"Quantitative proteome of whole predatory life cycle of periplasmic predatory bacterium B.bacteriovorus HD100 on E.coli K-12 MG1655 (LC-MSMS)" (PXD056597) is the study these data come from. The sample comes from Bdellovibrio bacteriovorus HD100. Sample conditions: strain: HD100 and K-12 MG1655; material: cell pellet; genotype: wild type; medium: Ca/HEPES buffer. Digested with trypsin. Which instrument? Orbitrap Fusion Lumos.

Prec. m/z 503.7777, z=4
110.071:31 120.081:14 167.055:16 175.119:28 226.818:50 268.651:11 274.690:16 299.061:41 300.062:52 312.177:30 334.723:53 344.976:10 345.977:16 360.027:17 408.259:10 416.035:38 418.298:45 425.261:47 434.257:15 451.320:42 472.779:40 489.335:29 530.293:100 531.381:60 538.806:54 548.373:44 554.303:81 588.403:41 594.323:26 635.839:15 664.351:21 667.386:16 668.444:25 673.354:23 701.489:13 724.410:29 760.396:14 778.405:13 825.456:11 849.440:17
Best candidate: (+304.21)-ILHFEDQTGLEIHR (99%)
Modified residues: a TMTpro tag on the N-terminus
Formula: C84[13C]7H143N23[15N]2O26
Bonds covered: 13 of 13
Neutral mass: 2011.082 Da
Residues the ladder does not order: none
Matched peaks: 530.293 [b6 2+]; 554.303 [y4]; 531.381 [b2]; 334.723 [b3 2+]; 425.261 [y3]; 418.298 [b1]; 472.779 [b5 2+]; 110.071 [imm(H)]; 312.177 [y2]; 724.410 [y6]; 175.119 [y1]; 594.323 [b7 2+]; 668.444 [b3]; 673.354 [b9 2+]; 664.351 [b9-H2O 2+]; 667.386 [y5]; 635.839 [b8-H2O 2+]; 120.081 [imm(F)]; 825.456 [y7]; 268.651 [y4-H2O 2+]; 408.259 [b4 2+]